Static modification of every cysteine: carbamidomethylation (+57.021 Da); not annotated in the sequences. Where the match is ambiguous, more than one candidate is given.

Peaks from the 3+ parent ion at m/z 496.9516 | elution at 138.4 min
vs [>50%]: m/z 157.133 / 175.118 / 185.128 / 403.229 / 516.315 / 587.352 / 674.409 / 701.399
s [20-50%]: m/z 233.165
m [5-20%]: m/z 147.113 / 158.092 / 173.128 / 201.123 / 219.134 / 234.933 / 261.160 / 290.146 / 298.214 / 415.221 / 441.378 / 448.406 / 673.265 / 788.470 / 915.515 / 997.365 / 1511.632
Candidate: ALLFETLNALIDR (prob. 99%)
PTMs: none | Monoisotopic mass: 1487.8348 Da | Precursor error: -1.2 ppm | Bonds covered: 9 of 12 | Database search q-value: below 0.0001 | Organism: Bdellovibrio bacteriovorus | Observed mass: 1487.833 Da | Residues the ladder does not order: A1-L2, F4-E5, T6-L7
Peak identities:
| m/z | ion |
|---|---|
| 157.133 | a2 |
| 158.092 | y1-NH3 |
| 175.118 | y1 |
| 185.128 | b2 |
| 233.165 | internal LF-CO |
| 261.160 | internal LF |
| 290.146 | y2 |
| 298.214 | b3 |
| 403.229 | y3 |
| 516.315 | y4 |
| 587.352 | y5 |
| 701.399 | y6 |
| 788.470 | b7 |
| 915.515 | y8 |

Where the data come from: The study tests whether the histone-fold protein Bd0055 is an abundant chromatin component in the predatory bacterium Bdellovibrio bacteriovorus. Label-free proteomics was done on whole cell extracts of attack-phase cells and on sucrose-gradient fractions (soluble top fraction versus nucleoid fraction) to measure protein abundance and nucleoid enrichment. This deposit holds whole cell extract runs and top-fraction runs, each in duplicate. Experimental condition: organism: Bdellovibrio bacteriovorus; material: cells; extract: whole cell extract; method: Q Exactive, HCD, 120 min gradient. Proteolysis was carried out with trypsin. Fragmented by HCD.